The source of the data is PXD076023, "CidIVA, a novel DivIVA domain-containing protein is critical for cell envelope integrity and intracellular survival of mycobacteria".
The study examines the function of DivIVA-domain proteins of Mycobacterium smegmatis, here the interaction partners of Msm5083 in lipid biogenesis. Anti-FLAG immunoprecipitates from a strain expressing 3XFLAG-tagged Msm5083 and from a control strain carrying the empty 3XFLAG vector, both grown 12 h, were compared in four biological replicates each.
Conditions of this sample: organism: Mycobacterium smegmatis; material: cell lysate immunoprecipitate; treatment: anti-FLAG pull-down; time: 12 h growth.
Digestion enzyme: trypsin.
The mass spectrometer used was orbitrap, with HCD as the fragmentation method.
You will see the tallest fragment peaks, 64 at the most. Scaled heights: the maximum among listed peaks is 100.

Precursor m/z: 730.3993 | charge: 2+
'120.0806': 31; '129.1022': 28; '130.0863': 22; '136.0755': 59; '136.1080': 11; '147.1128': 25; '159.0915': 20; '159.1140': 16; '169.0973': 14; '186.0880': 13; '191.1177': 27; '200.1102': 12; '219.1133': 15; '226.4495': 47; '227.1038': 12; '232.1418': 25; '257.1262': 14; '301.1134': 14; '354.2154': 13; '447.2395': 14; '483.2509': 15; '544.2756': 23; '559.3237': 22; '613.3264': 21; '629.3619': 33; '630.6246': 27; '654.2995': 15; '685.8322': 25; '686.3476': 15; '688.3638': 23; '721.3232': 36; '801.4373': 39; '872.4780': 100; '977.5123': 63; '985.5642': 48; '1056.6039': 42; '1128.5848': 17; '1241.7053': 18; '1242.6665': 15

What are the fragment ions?
232.1418: y2
559.3237: y5
688.3638: y6
801.4373: y7
872.4780: y8
985.5642: y9
1056.6039: y10
1241.7053: y12
219.1133: b2
191.1177: a2
257.1262: int GQA
120.0806: imm F

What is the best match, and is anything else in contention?
AFGQAIALEVIDGR (99%)